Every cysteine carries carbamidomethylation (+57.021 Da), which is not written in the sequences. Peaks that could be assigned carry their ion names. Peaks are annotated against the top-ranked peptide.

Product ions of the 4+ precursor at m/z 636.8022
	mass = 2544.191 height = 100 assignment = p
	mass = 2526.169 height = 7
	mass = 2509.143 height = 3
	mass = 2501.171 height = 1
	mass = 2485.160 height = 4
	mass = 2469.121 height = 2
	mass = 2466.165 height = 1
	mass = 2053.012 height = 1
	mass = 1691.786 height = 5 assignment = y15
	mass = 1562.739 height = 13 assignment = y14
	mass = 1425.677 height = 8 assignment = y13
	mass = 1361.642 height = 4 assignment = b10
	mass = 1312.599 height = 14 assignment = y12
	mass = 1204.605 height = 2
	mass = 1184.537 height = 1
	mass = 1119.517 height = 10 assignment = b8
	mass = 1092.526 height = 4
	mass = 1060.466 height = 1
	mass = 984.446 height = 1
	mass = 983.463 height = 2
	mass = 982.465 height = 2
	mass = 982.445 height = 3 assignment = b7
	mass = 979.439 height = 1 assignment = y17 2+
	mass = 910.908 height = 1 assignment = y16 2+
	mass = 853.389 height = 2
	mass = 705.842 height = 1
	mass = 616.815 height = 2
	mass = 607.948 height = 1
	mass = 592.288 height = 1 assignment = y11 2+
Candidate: RPFWHEEHIEGGHSNTDRPSR, probability 90%
Mods: none
Molecular formula: C109H158N38O34
Precursor mass error: -0.2 ppm
Matched intensity: 80%
Organism: Mus musculus
Precursor neutral mass: 2543.180 Da
Stretches of unproven order: R1-W4, G11-R21

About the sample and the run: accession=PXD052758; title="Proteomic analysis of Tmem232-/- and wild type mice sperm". Sample from Mus musculus. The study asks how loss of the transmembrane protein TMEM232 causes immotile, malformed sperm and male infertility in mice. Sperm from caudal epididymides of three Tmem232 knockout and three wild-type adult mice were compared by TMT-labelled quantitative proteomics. Sample details: material: sperm from caudal epididymis; time: 8 weeks old; multiplexed genotypes: Tmem232 knockout and wild type. Proteolytic enzyme: trypsin. Run on timsTOF Pro. Charge deconvolution was applied to those fragments whose charge was readable.